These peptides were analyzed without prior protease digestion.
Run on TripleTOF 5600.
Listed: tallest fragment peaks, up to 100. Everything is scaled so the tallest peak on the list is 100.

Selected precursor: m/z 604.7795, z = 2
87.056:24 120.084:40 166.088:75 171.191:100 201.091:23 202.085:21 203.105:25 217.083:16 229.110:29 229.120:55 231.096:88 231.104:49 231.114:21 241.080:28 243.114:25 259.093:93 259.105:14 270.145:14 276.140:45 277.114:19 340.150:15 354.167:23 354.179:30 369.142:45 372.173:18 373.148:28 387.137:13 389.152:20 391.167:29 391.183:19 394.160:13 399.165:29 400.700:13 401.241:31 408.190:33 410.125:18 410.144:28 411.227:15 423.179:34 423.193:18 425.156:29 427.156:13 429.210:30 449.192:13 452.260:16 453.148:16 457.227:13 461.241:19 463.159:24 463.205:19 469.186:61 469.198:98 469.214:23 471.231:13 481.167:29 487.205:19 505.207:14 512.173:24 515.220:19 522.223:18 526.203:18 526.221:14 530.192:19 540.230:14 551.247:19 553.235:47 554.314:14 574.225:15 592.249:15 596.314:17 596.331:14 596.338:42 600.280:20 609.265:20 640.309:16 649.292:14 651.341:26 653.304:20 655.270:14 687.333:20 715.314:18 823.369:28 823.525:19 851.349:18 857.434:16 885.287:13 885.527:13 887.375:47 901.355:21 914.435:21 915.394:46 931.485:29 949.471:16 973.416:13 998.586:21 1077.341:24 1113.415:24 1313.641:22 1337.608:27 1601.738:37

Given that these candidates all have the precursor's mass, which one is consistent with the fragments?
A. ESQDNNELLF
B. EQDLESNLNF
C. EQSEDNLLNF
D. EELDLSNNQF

D, namely EELDLSNNQF.

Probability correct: 99%
Ions assigned: b4-H2O = 469.198; b2 = 259.093; a2 = 231.096; y1 = 166.088; b8 = 915.394; y3 = 408.190; LSNN internal = 429.210; y3-NH3 = 391.167; b2-H2O = 241.080; immonium N = 87.056; b3-H2O = 354.167; y5 = 609.265; b6 = 687.333; b5 = 600.280; b4 = 487.205; y2-NH3 = 277.114; y4 = 522.223; b3 = 372.173; y4-NH3 = 505.207